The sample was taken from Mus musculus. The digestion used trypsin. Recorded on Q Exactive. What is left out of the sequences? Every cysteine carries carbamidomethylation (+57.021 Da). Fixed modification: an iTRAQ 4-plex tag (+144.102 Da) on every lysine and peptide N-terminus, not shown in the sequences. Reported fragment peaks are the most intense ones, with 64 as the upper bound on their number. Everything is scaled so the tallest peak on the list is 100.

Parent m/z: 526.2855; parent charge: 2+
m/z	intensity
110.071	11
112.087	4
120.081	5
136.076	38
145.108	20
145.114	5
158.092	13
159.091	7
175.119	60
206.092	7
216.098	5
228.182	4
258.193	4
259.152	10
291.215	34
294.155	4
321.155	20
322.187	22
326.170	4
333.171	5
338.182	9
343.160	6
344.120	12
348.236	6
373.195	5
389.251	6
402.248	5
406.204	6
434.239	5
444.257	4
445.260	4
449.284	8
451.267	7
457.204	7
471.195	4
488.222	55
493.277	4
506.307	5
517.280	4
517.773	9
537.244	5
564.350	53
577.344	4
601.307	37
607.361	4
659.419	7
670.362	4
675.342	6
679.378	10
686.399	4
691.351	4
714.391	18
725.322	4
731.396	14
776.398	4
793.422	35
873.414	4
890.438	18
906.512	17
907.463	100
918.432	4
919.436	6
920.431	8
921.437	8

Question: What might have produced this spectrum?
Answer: NNDLLYR (confidence 99%)

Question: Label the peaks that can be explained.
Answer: y(1) = 175.119, y(2) = 338.182, y(3) = 451.267, y(4) = 564.350, y(5) = 679.378, y(6) = 793.422, b(1) = 259.152, b(2) = 373.195, b(3) = 488.222, b(4) = 601.307, b(5) = 714.391, y(1)-NH3 = 158.092, y(2)-NH3 = 321.155, y(3)-NH3 = 434.239, y(6)-NH3 = 776.398, b(3)-NH3 = 471.195, a(5) = 686.399, precursor-H2O²⁺ = 517.280, precursor-NH3²⁺ = 517.773, internal NDL = 343.160, imm. R-NH3 = 112.087, imm. Y = 136.076, cleaved tag = 145.108

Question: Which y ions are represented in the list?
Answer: y1, y2, y3, y4, y5 and y6.